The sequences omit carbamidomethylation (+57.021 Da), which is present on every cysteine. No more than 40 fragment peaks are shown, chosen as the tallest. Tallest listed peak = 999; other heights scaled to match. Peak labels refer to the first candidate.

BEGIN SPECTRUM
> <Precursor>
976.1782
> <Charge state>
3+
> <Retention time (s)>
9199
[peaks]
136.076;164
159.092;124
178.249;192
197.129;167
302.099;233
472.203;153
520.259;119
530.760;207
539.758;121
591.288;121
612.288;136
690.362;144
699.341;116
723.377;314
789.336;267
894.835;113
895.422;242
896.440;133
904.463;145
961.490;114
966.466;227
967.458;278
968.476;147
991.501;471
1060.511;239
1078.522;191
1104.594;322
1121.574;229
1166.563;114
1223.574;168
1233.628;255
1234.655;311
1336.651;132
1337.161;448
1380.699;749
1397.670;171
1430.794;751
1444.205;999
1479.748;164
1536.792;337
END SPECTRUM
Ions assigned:
1121.574  y10
1234.655  y11
1430.794  y13
520.259  b4
591.288  b5
690.362  b6
991.501  b9
1078.522  b10
539.758  b10^2+
1397.670  b13
699.341  b13^2+
1060.511  b10-H2O
530.760  b10-H2O^2+
1223.574  b11-H2O
612.288  b11-H2O^2+
1233.628  b23-NH3^2+
136.076  imm(Y)
Plausible peptides:
1) [Delta:H(2)C(2)]-IDHQAVTEASYVGVPVISFVNTESPLK, outside chance, 35%
2) something unlisted, favoured, 65%
Precursor neutral mass: 2925.513 Da

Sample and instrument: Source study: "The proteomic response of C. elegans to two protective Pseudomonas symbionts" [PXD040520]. Origin (species): Caenorhabditis elegans. About 1,500 worms per replicate were lysed with SDS/guanidinium buffer, sonicated with glass beads, reduced, alkylated and digested by SP3. Label-free DDA HCD nanoLC-MS/MS used a 2 h gradient on a 50 cm C18 column with an Orbitrap Fusion Lumos. Sample conditions: material: whole body; genotype: wild type; treatment: Escherichia coli OP50 (control); time: 12 h post L4 (young adult); medium: peptone-free medium plates. Enzyme: trypsin. Fragmentation was carried out by HCD, with Orbitrap Fusion Lumos as the instrument.